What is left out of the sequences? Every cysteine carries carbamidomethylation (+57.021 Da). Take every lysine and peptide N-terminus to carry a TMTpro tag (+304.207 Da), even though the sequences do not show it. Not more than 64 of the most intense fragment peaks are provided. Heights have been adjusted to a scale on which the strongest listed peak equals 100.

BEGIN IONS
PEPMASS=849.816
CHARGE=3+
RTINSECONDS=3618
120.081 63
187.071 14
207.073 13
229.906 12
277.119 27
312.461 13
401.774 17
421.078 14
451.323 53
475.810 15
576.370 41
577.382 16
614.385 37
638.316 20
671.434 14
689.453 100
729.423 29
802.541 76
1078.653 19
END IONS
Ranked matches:
#1 ALSILFEVGVEENLDYK (0.90)
Share of listed intensity explained: 70%
Bonds covered: 6 of 16
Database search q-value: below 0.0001
Protein match: Receptor-type tyrosine-protein phosphatase zeta (Ptprz1, B9EKR1)
Location: 178-194
Neutral mass: 2546.426 Da
Residues whose order the peaks leave open: A1-S3, F6-E7, V8-D15
Peak labels:
451.323 y1
614.385 y2
576.370 b3
689.453 b4
802.541 b5
1078.653 b7
277.119 internal FE
120.081 imm. F

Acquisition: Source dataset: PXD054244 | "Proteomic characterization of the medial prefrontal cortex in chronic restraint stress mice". The specimen is from Mus musculus. Chronic restraint stress was used to model depression in mice, and proteins of the medial prefrontal cortex were compared between stressed and control mice by TMT-labelled quantitative proteomics. Differential proteins were analysed for functional enrichment, pointing to synaptic function, autophagy and Wnt2b/beta-catenin signalling. The sample: material: medial prefrontal cortex. The digest was prepared with trypsin. For these measurements the instrument was Orbitrap Fusion Lumos.